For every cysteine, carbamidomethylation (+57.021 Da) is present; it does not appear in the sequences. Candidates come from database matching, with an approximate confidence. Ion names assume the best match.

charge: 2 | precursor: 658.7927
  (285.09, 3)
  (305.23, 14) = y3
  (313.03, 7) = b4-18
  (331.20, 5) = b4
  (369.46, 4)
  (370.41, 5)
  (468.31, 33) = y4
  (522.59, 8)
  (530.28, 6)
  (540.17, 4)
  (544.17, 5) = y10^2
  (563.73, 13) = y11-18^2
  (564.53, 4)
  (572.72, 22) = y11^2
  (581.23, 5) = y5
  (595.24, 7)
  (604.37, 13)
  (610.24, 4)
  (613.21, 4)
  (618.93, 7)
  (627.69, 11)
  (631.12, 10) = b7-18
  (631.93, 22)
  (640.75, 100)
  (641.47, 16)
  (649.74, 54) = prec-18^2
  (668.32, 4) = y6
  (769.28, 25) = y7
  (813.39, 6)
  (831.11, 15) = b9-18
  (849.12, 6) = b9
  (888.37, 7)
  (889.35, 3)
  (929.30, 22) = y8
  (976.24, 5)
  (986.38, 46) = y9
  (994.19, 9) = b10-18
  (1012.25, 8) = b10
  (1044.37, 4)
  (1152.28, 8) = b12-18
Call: GDGTGCTSIYGTK, 0.99
Modifications: only the fixed ones | Precursor mass error: -0.4 ppm | Share of listed intensity explained: 56% | Backbone bonds with an ion: 9 of 12 | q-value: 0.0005 | Neutral mass: 1315.571 Da | Order not shown by the fragments: G1-D2, G11-K13

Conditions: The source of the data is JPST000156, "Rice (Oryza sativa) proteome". Source species: Oryza sativa. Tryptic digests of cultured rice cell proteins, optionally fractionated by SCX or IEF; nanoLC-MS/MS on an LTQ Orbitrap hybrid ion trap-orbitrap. Recorded for this sample: material: undifferentiated cultured cells; extract: tryptic digest; fraction: SCX fraction 1. Peptides were generated by digestion with trypsin. These spectra were measured on LTQ Orbitrap. Fragment tolerance: 0.5 m/z.